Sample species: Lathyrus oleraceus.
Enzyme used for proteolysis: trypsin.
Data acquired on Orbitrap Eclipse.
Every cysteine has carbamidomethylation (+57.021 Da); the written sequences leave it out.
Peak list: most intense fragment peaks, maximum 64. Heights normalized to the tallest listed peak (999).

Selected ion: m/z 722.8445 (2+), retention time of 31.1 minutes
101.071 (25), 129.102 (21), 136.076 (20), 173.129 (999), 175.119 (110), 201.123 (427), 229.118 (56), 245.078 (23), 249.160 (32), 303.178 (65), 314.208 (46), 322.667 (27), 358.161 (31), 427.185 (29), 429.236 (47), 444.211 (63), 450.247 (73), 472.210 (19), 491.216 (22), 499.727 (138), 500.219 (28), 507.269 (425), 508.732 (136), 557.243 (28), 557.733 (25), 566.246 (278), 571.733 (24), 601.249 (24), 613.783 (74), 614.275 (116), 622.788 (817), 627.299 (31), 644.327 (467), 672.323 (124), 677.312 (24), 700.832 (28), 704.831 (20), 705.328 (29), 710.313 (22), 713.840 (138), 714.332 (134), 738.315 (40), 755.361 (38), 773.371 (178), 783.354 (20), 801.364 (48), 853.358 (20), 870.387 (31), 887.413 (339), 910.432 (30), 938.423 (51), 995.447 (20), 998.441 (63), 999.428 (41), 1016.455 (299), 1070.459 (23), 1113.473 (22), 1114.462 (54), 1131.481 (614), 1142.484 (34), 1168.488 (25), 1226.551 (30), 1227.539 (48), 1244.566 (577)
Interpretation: TVLDENEHGFQR, probability 0.99
PTMs: none; Error: +0.1 ppm; Share of listed intensity explained: 94%; Bonds covered: 10 of 11
Identified fragments: 175.119 is y1 | 303.178 is y2 | 450.247 is y3 | 507.269 is y4 | 644.327 is y5 | 773.371 is y6 | 887.413 is y7 | 444.211 is y7++ | 1016.455 is y8 | 508.732 is y8++ | 1131.481 is y9 | 566.246 is y9++ | 1244.566 is y10 | 622.788 is y10++ | 201.123 is b2 | 314.208 is b3 | 429.236 is b4 | 672.323 is b6 | 801.364 is b7 | 938.423 is b8 | 995.447 is b9 | 627.299 is y5-NH3 | 755.361 is y6-H2O | 870.387 is y7-NH3 | 998.441 is y8-H2O | 999.428 is y8-NH3 | 499.727 is y8-H2O++ | 500.219 is y8-NH3++ | 1113.473 is y9-H2O | 1114.462 is y9-NH3 | 557.243 is y9-H2O++ | 557.733 is y9-NH3++ | 1226.551 is y10-H2O | 1227.539 is y10-NH3 | 613.783 is y10-H2O++ | 614.275 is y10-NH3++ | 783.354 is b7-H2O | 173.129 is a2 | 910.432 is a8 | 713.840 is parent-H2O++ | 714.332 is parent-NH3++ | 229.118 is int(LD) | 245.078 is int(DE) | 358.161 is int(LDE) | 101.071 is imm Q